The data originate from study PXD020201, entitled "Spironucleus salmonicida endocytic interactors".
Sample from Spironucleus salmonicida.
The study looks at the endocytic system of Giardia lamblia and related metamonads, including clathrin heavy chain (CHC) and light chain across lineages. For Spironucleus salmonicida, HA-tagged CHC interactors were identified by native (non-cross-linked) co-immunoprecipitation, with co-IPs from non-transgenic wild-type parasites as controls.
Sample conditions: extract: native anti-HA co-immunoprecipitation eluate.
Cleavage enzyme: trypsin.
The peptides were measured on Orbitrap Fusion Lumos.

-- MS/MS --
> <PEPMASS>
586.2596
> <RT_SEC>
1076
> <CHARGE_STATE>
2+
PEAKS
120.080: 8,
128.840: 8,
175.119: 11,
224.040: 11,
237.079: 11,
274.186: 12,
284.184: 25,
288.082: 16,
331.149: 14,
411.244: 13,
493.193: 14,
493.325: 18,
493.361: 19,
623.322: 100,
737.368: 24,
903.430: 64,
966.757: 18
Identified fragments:
* 120.080 = imm F
* 175.119 = y1+
* 274.186 = y2+
* 288.082 = b3+
* 411.244 = y3+
* 623.322 = y5+
* 737.368 = y6+
Peptide: DGDFNPDHVR, probability 0.99
Modifications: none; Monoisotopic mass: 1170.5054 Da; Mass error: -0.6 ppm; Protein: CCT-theta (SS50377_13452, V6M0I9); Stretches of unproven order: D1-D3, P6-D7